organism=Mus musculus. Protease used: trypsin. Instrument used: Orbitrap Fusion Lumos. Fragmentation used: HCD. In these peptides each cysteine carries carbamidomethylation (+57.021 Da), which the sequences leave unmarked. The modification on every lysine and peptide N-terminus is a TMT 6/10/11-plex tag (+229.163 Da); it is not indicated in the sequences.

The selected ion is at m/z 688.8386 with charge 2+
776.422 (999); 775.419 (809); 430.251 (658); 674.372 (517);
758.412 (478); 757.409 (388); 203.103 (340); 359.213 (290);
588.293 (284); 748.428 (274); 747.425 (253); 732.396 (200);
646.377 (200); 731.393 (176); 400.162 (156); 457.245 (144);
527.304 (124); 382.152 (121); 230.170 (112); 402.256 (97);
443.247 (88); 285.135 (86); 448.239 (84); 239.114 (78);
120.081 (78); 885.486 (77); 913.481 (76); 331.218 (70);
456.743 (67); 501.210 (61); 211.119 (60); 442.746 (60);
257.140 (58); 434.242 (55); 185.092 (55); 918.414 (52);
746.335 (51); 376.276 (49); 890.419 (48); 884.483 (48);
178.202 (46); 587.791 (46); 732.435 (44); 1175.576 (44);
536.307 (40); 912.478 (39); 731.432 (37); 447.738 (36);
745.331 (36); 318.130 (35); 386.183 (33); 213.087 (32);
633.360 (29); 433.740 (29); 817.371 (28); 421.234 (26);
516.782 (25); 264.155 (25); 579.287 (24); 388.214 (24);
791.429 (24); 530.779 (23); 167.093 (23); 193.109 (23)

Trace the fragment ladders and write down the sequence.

Precursor m/z 688.8386 at 2+ works out to 1375.663 Da neutral mass.

b ions read from the N-terminal end; the starting point is a proton (1.007):
b1 359.213: +358.206 = E with the terminal +229.16
b2 430.251: +71.038 = A
b3 527.304: +97.053 = P
b4 674.372: +147.068 = F
b5 775.419: +101.047 = T
b6 912.478: +137.059 = H
What remains between the final b ion and the whole peptide (MH+, less water)? 446.18 = a gap (residues unknown)

That gives EAPFTH<446.18>; these steps do not settle the rest.

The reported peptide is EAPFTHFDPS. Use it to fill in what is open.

FDPS weighs 446.180, for the gap of 446.18.
Calculated mass 1375.661 Da; observed 1375.663 Da.

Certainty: 99%
Annotated peaks: imm F = 120.081; y2-18 = 185.092; y2 = 203.103; int TH-28 = 211.119; int DP = 213.087; tag ion = 230.170; int TH = 239.114; int HF-28 = 257.140; int HF = 285.135; y3 = 318.130; a1 = 331.218; b1 = 359.213; int FTH = 386.183; int HFD = 400.162; a2 = 402.256; b2 = 430.251; b6-18^2 = 447.738; b6^2 = 456.743; int THFD = 501.210; b3 = 527.304; b8^2 = 587.791; a4 = 646.377; b4 = 674.372; int PFTHFD = 745.331; a5 = 747.425; b5-18 = 757.409; b5 = 775.419; a6 = 884.483; b6 = 912.478